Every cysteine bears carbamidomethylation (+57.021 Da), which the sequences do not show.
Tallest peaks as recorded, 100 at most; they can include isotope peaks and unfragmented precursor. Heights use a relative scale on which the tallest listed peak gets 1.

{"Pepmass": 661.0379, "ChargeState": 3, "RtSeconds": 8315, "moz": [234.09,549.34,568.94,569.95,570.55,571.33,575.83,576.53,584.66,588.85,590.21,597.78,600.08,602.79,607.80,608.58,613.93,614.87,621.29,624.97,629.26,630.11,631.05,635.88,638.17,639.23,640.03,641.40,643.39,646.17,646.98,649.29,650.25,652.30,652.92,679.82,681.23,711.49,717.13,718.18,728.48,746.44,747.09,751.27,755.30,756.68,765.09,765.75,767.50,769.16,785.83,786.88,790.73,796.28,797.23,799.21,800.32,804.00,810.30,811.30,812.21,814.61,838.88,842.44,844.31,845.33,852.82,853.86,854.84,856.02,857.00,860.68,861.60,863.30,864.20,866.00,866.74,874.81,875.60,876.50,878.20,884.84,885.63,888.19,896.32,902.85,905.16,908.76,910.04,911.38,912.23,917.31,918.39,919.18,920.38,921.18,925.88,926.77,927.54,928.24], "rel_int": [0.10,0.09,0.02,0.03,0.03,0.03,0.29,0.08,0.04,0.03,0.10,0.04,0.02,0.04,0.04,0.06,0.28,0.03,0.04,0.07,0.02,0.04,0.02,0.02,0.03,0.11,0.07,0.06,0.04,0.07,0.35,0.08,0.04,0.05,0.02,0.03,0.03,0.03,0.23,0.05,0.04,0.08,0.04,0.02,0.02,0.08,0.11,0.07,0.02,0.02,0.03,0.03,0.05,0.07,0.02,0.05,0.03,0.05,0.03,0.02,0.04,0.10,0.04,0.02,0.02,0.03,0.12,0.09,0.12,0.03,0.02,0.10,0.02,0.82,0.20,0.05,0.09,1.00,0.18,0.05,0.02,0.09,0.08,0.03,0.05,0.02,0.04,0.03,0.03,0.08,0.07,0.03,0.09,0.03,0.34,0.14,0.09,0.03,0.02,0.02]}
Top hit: [+43.0058]-VNPVGLRIGVIRDWESK, probability 85%
Elemental formula: C88H145N27O25; Calculated monoisotopic mass: 1980.0905 Da; Precursor mass error: +0.7 ppm; Intensity explained: 42%; Bond coverage: 7 of 16; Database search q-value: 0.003
Fragment ions: {"234.09": "y2", "549.34": "y4", "575.83": "y15(3+)", "613.93": "y16(3+)", "717.13": "b13(2+)", "765.09": "y13(2+)", "814.61": "y14(2+)", "863.30": "y15(2+)", "874.81": "b15(2+)", "918.39": "b16(2+)", "920.38": "y16(2+)"}

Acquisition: The specimen is from Bacillus subtilis subsp. subtilis str. 168. Experimental condition: strain: 168 trp+; material: cells; extract: Lys-C digest; method: LTQ Orbitrap Elite, CID. The peptide ions were fragmented by CID. Low-resolution MS/MS; allow 0.5 m/z on fragment masses.